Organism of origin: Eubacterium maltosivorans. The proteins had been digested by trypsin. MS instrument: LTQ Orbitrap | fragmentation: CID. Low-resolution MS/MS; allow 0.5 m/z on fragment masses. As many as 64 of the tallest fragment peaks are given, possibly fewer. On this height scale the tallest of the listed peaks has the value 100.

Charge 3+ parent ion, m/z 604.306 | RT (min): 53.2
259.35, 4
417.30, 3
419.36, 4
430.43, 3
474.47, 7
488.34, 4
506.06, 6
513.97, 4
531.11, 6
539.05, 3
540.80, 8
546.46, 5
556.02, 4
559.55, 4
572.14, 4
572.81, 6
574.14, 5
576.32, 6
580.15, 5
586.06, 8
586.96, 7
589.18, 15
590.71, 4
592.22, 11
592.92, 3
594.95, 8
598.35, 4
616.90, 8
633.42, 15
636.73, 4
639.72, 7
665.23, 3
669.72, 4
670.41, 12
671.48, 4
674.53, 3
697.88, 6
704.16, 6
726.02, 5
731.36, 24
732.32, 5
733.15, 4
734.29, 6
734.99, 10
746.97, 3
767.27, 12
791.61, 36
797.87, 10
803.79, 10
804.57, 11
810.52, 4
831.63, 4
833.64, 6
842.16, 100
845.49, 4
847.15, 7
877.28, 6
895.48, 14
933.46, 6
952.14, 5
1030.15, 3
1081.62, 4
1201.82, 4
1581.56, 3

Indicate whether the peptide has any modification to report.
No, there is none to report.

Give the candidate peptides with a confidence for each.
KTIEEMYGKDAAEAVR 0.99

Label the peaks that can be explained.
430.43	y8++
474.47	y4
589.18	b10-H2O++
670.41	y12++
731.36	y7
734.99	y13++
791.61	y14++
842.16	y15++
895.48	b7

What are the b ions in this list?
b7.

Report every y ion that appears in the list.
y4, y7, y8, y12, y13, y14 and y15.

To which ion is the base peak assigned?
The ion y15++ gives the peak at m/z 842.16; it corresponds to the last 15 residues (TIEEMYGKDAAEAVR), charge 2+.